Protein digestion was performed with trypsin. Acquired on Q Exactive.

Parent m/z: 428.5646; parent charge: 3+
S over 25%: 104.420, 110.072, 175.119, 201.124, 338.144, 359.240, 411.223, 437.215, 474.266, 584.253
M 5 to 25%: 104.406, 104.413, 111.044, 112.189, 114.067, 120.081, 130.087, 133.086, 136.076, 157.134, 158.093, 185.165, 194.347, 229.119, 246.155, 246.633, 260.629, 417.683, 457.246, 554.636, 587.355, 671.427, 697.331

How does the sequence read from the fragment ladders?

Precursor m/z = 428.5646, charge = 3+, neutral mass = 1282.672 Da.

y ladder, read from the C-terminal end, beginning with water plus a proton (19.018):
y1 175.119: +156.101 = R
y2 246.155: +71.036 = A
y3 359.240: +113.085 = L/I
y4 474.266: +115.026 = D
y5 587.355: +113.089 = L/I
Delta (MH+ - last y): 696.32 = unidentified residues

Here is the b series, read from the N-terminus and starting from a proton (1.007):
b(n) 338.144: +337.137 = unidentified residues
b(n) 437.215: +99.071 = V
b(n) 584.253: +147.038 = M(+15.99)
b(n) 697.331: +113.078 = L/I

From these steps alone: [337.137 Da]VM[Oxidation]LLDLAR. L = Leu or Ile.

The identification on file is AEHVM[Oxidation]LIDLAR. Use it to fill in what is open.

337.137 = AEH (calculated 337.139)
Whole peptide: calculated 1282.670 Da, measured 1282.672.

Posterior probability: 0.99
What each peak is: 110.07: immonium H, 158.09: y1-NH3, 175.12: y1, 201.12: int. ID-CO, 229.12: int. ID, 246.16: y2, 338.14: b3, 359.24: y3, 437.22: b4, 457.25: y4-NH3, 474.27: y4, 584.25: b5, 587.36: y5, 697.33: b6